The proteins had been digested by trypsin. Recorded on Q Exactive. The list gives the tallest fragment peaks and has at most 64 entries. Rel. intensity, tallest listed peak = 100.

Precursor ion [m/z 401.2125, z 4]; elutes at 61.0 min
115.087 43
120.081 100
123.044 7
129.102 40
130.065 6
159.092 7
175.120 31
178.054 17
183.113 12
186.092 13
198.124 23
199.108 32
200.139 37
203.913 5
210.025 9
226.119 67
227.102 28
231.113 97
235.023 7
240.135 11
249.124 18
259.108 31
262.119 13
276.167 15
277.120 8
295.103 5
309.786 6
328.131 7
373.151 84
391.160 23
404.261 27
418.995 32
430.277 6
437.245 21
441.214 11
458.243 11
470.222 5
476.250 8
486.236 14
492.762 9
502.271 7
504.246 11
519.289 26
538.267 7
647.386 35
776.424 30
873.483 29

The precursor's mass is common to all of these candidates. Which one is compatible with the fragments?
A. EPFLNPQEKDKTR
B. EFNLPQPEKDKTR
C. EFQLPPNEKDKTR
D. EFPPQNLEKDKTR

Answer: B
b and y ions with a match: 7 for A, 11 for B, 7 for C and 8 for D.

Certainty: high, 99%
Assignments:
m/z 120.08: F immonium
m/z 175.12: y1
m/z 198.12: int(PQ-CO)
m/z 199.11: int(PE-CO)
m/z 226.12: int(PQ)
m/z 227.10: int(PE)
m/z 249.12: a2
m/z 259.11: b2-H2O
m/z 262.12: int(FN)
m/z 276.17: y2
m/z 277.12: b2
m/z 373.15: b3-H2O
m/z 391.16: b3
m/z 404.26: y3
m/z 437.25: y7^2+
m/z 470.22: int(PEKD)
m/z 476.25: a4
m/z 486.24: b4-H2O
m/z 492.76: y8-NH3^2+
m/z 504.25: b4
m/z 519.29: y4
m/z 647.39: y5
m/z 776.42: y6
m/z 873.48: y7